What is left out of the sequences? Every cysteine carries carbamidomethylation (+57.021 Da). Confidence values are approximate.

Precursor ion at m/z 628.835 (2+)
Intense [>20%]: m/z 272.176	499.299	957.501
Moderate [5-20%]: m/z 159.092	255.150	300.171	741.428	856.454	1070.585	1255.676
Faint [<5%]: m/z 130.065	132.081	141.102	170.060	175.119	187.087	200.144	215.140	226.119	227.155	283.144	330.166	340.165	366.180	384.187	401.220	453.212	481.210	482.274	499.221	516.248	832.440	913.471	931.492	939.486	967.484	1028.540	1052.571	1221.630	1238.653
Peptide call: WITDIEPQVR (firm)
Modifications: none; Molecular formula: C57H89N15O17; Theoretical neutral mass: 1255.6561 Da; Explained intensity: 77%; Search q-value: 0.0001; Species: Trichoplusia ni
Ion assignments:
m/z 957.501: y8
m/z 272.176: a2
m/z 499.299: y4
m/z 741.428: y6
m/z 856.454: y7
m/z 1070.585: y9
m/z 159.092: imm(W)
m/z 300.171: b2
m/z 482.274: y4-NH3
m/z 516.248: b4
m/z 939.486: y8-H2O
m/z 175.119: y1
m/z 330.166: internal ITD
m/z 401.220: b3
m/z 215.140: internal IT
m/z 226.119: internal PQ
m/z 1052.571: y9-H2O

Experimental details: Organisms in this study: Spodoptera frugiperda and Trichoplusia ni. Sample conditions: strain: High Five; material: cells; extract: tryptic peptides, high pH reversed-phase prefractionated; method: MaxQuant Andromeda peak list, HCD FTMS. Proteins were subjected to digestion with trypsin. These are deconvoluted peaks, so an ion of higher charge, the precursor included, can appear at its 1+ m/z.